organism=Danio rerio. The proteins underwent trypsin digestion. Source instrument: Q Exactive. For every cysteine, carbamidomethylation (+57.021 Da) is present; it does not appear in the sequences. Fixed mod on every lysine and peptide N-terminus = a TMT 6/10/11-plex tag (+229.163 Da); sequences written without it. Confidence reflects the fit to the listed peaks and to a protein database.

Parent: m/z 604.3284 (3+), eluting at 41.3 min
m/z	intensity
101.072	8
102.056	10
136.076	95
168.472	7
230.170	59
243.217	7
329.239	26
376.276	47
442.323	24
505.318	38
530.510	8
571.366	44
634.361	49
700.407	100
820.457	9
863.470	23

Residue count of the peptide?
Residue count: 11.

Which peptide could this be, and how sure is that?
- VLEEYQSVEEK: secure, 99%

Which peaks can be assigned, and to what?
101.072	imm(Q)
102.056	imm(E)
136.076	imm(Y)
230.170	cleaved tag
329.239	b1
376.276	y1
442.323	b2
505.318	y2
571.366	b3
634.361	y3
700.407	b4
820.457	y5
863.470	b5

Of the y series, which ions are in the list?
y1, y2, y3 and y5.

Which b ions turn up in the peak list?
b1, b2, b3, b4 and b5.